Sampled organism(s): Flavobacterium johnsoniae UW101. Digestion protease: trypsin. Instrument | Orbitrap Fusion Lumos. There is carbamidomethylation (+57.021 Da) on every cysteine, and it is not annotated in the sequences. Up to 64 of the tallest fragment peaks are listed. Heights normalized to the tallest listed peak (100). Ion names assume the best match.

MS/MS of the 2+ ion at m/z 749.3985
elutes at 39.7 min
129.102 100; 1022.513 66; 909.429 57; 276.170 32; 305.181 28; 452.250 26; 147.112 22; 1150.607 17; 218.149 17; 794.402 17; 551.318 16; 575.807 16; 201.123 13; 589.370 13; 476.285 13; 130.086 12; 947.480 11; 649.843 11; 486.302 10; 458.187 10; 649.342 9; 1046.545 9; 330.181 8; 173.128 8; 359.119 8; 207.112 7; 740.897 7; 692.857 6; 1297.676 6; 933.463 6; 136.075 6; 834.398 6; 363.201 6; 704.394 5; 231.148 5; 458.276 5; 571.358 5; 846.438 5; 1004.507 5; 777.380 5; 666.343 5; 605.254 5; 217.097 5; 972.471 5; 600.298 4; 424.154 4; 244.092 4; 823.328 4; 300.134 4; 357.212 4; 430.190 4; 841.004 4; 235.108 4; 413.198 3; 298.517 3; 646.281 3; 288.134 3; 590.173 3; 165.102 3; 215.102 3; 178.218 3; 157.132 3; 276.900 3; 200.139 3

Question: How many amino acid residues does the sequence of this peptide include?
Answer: It contains 13 residues.

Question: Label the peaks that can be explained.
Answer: 129.10 y1-H2O | 130.09 y1-NH3 | 147.11 y1 | 173.13 a2 | 200.14 y2-H2O | 201.12 b2 | 207.11 internal SF-CO | 215.10 internal DV | 217.10 internal SF-H2O | 218.15 y2 | 235.11 internal SF | 244.09 internal DQ | 276.17 internal FK | 305.18 y3 | 330.18 b3-H2O | 357.21 internal KID | 359.12 internal DQD | 363.20 internal SFK | 452.25 y4 | 458.19 internal DQDV | 458.28 b4-H2O | 476.29 b4 | 551.32 y5 | 571.36 b5-H2O | 575.81 y10++ | 589.37 b5 | 649.34 y11++ | 649.84 y11++ M+1 | 666.34 y6 | 692.86 y12++ | 704.39 b6 | 777.38 y7-NH3 | 794.40 y7 | 909.43 y8 | 947.48 b8 | 1004.51 y9-H2O | 1022.51 y9 | 1046.55 b9 | 1150.61 y10 | 1297.68 y11

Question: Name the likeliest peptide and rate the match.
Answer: LSFKIDQDVFSAK - firm

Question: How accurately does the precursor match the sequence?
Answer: The theoretical value, m/z 749.4010, yields a relative error of -3.4 ppm.